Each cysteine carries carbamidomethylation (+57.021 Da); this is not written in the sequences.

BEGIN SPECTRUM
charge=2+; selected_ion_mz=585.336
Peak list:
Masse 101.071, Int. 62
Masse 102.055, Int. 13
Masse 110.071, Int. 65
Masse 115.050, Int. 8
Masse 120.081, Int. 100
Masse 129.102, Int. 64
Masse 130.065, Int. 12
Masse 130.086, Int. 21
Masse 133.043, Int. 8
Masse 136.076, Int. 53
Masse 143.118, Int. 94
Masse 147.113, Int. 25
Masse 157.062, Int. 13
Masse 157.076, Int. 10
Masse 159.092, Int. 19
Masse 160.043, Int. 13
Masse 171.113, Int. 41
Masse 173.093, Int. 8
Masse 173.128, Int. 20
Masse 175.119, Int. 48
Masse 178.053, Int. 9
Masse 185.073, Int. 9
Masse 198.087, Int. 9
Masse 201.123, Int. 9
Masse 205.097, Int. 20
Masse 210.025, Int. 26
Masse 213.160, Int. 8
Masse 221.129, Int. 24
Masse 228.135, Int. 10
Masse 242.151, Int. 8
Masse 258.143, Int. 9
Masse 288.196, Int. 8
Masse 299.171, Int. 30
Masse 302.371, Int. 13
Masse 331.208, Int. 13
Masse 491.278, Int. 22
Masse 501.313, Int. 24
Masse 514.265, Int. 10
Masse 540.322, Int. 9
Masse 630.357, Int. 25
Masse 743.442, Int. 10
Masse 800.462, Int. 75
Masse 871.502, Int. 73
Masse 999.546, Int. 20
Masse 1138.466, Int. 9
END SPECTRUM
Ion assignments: 175.119 is y1 +R; 331.208 is y3 +GV; 501.313 is y5 +GL; 630.357 is y6 +E; 743.442 is y7 +L; 800.462 is y8 +G; 871.502 is y9 +A; 171.113 is b2 +AV; 299.171 is b3 +Q; 491.278 is y10-H2O++; 143.118 is a2; 228.135 is int VQ; 242.151 is int AGL; 101.071 is imm(Q); 102.055 is imm(E)
Possible sequences:
1. AVQAGLEGLGVR (99%)
Mods: none
Calculated monoisotopic mass: 1168.6564 Da
Cleavages seen: 8 of 11
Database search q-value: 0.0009
Order not fixed by the main ion series: A1-V2, G8-L9, G10-V11

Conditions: The peptides come from proteins digested with trypsin. Measured on Orbitrap Fusion. Note that fragments of known charge are reported as if singly charged.